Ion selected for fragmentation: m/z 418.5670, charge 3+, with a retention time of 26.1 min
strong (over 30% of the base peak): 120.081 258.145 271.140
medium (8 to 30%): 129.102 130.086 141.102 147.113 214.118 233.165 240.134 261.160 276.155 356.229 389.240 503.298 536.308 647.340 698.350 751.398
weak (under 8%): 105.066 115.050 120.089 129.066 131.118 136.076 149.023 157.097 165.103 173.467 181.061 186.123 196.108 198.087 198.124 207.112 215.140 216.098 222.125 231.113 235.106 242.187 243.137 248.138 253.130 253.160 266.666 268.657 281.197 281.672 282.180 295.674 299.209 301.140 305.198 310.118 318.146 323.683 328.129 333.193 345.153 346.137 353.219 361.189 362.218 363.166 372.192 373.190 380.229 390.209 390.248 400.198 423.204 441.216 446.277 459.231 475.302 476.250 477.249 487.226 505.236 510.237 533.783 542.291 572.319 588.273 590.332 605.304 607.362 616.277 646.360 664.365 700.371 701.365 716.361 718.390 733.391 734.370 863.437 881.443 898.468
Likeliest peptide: LK[+114.0429]FSQFLEK
Match probability: 99%
Alternative assignments: none close
PTMs: a diglycine remnant of ubiquitin on K2
Formula: C59H92N14O16
Mass error: -1.9 ppm
Explained intensity: 68%
Bonds covered: 7 of 8
Protein match: Glycogen phosphorylase, liver form (Pygl, Q9ET01)
Location: 544-552
Organism: Mus musculus
Order taken from the database: L1-K2
Matched peaks: 120.081 imm. F, 129.102 y(1)-H2O, 130.086 y(1)-NH3, 147.113 y(1), 198.087 internal-SQ-H2O, 207.112 internal-FS-CO, 216.098 internal-SQ, 233.165 internal-FL-CO, 235.106 internal-FS, 258.145 y(2)-H2O, 261.160 internal-FL, 268.657 y(4)++, 276.155 y(2), 323.683 y(5)-H2O++, 345.153 internal-FSQ-H2O, 356.229 b(2), 363.166 internal-FSQ, 389.240 y(3), 475.302 a(3), 476.250 internal-SQFL, 477.249 internal-K[+114.0429]FS, 503.298 b(3), 510.237 internal-FSQF, 536.308 y(4), 572.319 b(4)-H2O, 590.332 b(4), 605.304 internal-K[+114.0429]FSQ, 646.360 y(5)-H2O, 647.340 y(5)-NH3, 664.365 y(5), 700.371 b(5)-H2O, 701.365 b(5)-NH3, 718.390 b(5), 733.391 y(6)-H2O, 734.370 y(6)-NH3, 751.398 y(6), 881.443 y(7)-NH3, 898.468 y(7)

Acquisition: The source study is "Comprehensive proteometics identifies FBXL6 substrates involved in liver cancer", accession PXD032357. The sample originates from Mus musculus. Experimental condition: material: liver tissue; health: hepatocellular carcinoma. Digestion was done with trypsin. Fragmentation by HCD; spectra measured on Orbitrap Fusion.